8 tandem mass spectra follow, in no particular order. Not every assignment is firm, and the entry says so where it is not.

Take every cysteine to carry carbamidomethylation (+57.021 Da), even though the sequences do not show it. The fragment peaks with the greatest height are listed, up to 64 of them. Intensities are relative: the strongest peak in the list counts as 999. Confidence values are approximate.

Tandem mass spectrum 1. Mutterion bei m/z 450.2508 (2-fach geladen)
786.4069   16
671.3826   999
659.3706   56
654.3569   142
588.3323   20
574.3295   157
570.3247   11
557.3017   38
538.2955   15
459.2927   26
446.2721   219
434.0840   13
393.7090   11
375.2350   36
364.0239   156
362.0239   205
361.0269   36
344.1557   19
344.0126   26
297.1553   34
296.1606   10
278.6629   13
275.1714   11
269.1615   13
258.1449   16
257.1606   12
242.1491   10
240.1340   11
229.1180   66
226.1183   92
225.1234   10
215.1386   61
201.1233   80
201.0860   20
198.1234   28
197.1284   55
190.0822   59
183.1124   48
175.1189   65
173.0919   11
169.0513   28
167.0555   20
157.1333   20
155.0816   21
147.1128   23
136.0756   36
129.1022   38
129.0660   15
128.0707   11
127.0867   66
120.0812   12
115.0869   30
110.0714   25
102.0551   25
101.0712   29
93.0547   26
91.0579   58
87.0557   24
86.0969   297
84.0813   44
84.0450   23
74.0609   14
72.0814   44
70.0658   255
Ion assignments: 175.1189 -> y1 +R, 375.2350 -> y3 +TV, 446.2721 -> y4 +A, 574.3295 -> y5 +Q, 671.3826 -> y6 +P, 786.4069 -> y7 +D, 393.7090 -> y7²⁺, 229.1180 -> b2 +LD, 257.1606 -> y2-NH3, 557.3017 -> y5-NH3, 278.6629 -> y5-H2O²⁺, 654.3569 -> y6-NH3, 201.1233 -> a2, 155.0816 -> internal AT-H2O, 173.0919 -> internal AT, 198.1234 -> internal PQ-CO, 226.1183 -> internal PQ, 297.1553 -> internal PQA, 70.0658 -> Imm-P, 72.0814 -> Imm-V, 74.0609 -> Imm-T, 84.0450 -> Imm-Q-NH3, 86.0969 -> Imm-L/I, 101.0712 -> Imm-Q
Peptide candidates:
  LDPQATVR | 95%

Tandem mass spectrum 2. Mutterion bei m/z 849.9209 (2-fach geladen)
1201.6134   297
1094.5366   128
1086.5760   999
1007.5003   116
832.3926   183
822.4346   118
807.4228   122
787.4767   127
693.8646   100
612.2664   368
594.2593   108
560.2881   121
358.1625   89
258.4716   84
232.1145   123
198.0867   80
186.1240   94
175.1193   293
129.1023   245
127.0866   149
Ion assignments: -
Peptide candidates: no confident match

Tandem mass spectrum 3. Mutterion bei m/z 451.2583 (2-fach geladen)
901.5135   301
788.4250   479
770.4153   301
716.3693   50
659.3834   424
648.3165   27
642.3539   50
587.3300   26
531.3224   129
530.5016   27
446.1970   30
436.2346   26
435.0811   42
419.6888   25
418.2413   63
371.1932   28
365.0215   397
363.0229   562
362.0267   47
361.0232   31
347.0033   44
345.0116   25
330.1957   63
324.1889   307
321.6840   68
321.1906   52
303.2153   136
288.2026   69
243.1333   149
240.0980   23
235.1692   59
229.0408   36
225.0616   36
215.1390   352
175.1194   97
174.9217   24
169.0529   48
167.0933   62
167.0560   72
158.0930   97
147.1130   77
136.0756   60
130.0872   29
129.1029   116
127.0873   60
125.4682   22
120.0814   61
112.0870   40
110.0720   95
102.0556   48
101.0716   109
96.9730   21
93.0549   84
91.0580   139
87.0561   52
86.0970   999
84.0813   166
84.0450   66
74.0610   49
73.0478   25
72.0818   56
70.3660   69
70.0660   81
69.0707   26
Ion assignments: 147.1130 -> y1 +K, 303.2153 -> y2 +R, 418.2413 -> y3 +D, 531.3224 -> y4 +L, 659.3834 -> y5 +Q, 330.1957 -> y5²⁺, 788.4250 -> y6 +E, 243.1333 -> b2 +IE, 371.1932 -> b3 +Q, 129.1029 -> y1-H2O, 130.0872 -> y1-NH3, 642.3539 -> y5-NH3, 321.1906 -> y5-H2O²⁺, 321.6840 -> y5-NH3²⁺, 770.4153 -> y6-H2O, 215.1390 -> a2, 901.5135 -> parent, 84.0450 -> Imm-E-H2O, 84.0813 -> Imm-K-NH3, 86.0970 -> Imm-L/I, 101.0716 -> Imm-Q, 102.0556 -> Imm-E, 112.0870 -> Imm-R-NH3
Peptide candidates:
  IEQLDRK | 95%
Organism: Pseudomonas aeruginosa

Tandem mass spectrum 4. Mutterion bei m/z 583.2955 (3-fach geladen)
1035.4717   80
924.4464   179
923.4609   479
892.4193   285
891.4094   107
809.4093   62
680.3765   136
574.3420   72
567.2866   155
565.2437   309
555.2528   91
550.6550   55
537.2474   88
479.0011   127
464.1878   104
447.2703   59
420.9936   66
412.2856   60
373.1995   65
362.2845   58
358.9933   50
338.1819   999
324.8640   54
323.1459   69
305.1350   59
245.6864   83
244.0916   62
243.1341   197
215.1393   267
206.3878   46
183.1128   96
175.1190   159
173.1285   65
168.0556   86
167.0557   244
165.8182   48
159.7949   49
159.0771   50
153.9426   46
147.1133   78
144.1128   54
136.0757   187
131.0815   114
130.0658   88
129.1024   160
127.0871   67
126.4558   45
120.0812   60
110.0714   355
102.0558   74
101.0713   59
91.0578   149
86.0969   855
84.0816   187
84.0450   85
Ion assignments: -
Peptide candidates: unknown

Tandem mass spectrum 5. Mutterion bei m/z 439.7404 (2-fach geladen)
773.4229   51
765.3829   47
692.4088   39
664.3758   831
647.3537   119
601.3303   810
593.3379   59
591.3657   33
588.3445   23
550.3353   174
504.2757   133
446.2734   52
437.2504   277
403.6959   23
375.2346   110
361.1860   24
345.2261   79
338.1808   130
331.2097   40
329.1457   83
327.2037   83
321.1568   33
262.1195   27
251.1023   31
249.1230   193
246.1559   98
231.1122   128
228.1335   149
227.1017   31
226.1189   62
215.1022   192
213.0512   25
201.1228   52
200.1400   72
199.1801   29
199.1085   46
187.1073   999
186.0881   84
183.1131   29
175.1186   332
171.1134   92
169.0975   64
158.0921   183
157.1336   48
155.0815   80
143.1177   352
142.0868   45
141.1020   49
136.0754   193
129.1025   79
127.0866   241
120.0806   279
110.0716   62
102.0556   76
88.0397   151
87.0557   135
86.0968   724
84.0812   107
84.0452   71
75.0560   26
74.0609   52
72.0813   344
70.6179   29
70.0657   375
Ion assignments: 175.1186 -> y1 +R, 338.1808 -> y2 +Y, 437.2504 -> y3 +V, 550.3353 -> y4 +L, 664.3758 -> y5 +N, 215.1022 -> b2 +DV, 329.1457 -> b3 +N, 158.0921 -> y1-NH3, 321.1568 -> y2-NH3, 647.3537 -> y5-NH3, 88.0397 -> a1, 187.1073 -> a2, 200.1400 -> internal NL-CO, 228.1335 -> internal NL, 327.2037 -> internal VNL, 72.0813 -> Imm-V, 86.0968 -> Imm-L/I, 87.0557 -> Imm-N, 136.0754 -> Imm-Y
Peptide candidates:
  DVNLVYR | 75%

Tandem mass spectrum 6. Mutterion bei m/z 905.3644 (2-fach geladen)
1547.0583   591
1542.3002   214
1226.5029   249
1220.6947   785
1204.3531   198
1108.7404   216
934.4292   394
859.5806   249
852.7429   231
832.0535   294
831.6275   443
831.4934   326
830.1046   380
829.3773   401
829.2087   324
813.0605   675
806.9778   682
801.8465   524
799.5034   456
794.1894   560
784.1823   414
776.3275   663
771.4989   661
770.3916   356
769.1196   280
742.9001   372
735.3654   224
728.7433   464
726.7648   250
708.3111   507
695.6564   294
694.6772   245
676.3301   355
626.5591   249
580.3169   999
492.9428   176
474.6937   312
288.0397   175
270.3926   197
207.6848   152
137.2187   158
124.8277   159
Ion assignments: -
Peptide candidates: no confident match

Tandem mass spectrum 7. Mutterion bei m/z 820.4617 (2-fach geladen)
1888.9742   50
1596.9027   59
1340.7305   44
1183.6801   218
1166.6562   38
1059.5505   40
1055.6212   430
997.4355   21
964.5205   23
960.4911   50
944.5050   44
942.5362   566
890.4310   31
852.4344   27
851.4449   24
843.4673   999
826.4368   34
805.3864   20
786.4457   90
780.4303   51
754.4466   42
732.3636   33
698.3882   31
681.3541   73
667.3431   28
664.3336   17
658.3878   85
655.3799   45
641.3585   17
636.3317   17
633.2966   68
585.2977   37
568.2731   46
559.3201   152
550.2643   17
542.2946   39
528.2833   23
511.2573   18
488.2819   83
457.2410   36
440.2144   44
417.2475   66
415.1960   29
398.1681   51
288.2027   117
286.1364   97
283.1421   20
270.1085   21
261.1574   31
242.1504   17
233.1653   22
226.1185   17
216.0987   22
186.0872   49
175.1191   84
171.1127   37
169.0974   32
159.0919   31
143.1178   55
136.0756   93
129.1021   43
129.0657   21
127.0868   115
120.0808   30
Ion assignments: -
Peptide candidates: unassigned

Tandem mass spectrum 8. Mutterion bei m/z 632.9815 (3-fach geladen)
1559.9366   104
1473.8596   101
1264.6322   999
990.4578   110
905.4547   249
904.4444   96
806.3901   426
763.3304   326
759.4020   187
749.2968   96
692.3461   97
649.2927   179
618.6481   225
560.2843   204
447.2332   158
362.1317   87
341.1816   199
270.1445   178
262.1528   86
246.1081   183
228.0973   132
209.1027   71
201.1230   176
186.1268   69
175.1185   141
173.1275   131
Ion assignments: -
Peptide candidates: no reliable match

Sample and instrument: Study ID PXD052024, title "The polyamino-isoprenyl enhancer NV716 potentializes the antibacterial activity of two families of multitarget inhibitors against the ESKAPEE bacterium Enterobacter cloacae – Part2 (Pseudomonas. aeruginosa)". The sample comes from Pseudomonas aeruginosa BWHPSA046. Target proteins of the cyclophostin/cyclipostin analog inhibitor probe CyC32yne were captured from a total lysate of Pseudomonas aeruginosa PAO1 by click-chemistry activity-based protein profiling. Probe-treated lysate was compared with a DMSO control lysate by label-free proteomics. For digestion, trypsin was used. Instrument = Q Exactive Plus. Fragments with a clear isotope pattern were recalculated as singly charged ions.